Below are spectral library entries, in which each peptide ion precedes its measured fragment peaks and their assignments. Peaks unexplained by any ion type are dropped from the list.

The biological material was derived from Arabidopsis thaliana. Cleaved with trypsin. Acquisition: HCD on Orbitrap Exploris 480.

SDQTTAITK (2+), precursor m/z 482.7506
129.103 = 170 "y1-18"
130.087 = 134 "y1-17"
147.113 = 291 "y1"
175.072 = 673 "a2"
185.056 = 58 "b2-18"
203.067 = 631 "b2"
212.104 = 48 "internal QT-18"
215.140 = 37 "internal IT"
230.114 = 71 "internal QT"
230.150 = 103 "y2-18"
244.093 = 148 "internal DQ"
248.161 = 832 "y2"
256.130 = 111 "internal TTA-18"
274.141 = 126 "internal TTA"
286.177 = 61 "internal TAI"
313.116 = 48 "b3-18"
331.126 = 83 "b3"
361.245 = 290 "y3"
372.717 = 462 "y7-18^2"
381.723 = 38 "y7^2"
387.224 = 108 "internal TTAI"
402.200 = 70 "internal QTTA"
430.230 = 66 "y8-18^2"
430.723 = 100 "y8-17^2"
432.174 = 42 "b4"
432.283 = 301 "y4"
473.748 = 36 "p-18^2"
533.331 = 528 "y5"
586.249 = 34 "b6-18"
616.370 = 58 "y6-18"
634.378 = 999 "y6"
744.428 = 139 "y7-18"
745.411 = 511 "y7-17"
762.437 = 418 "y7"
860.445 = 38 "y8-17"
877.463 = 80 "y8"
Match confidence: 99%

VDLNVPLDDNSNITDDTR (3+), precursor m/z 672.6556
175.119 = 161 "y1"
183.150 = 350 "internal PL-28"
187.108 = 126 "a2"
197.130 = 78 "internal VP"
200.140 = 89 "internal LN-28"
201.124 = 103 "internal DL-28"
211.145 = 148 "internal PL"
215.104 = 217 "b2"
228.135 = 292 "internal LN"
229.119 = 176 "internal DL"
276.167 = 877 "y2"
326.172 = 181 "internal PLD"
327.203 = 80 "internal LNV"
328.188 = 102 "b3"
343.162 = 272 "internal DLN"
391.195 = 211 "y3"
414.237 = 87 "a4"
441.198 = 185 "internal PLDD"
442.231 = 455 "b4"
506.220 = 251 "y4"
513.306 = 107 "a5"
541.300 = 226 "b5"
555.243 = 145 "internal PLDDN"
607.270 = 999 "y5"
642.275 = 75 "internal PLDDNS"
720.355 = 357 "y6"
729.326 = 74 "y13-18^2"
729.825 = 172 "y13-17^2"
738.336 = 265 "y13^2"
834.398 = 266 "y7"
921.434 = 189 "y8"
1150.506 = 79 "y10"
1248.507 = 100 "y11-17"
1265.528 = 243 "y11"
Match confidence: 99%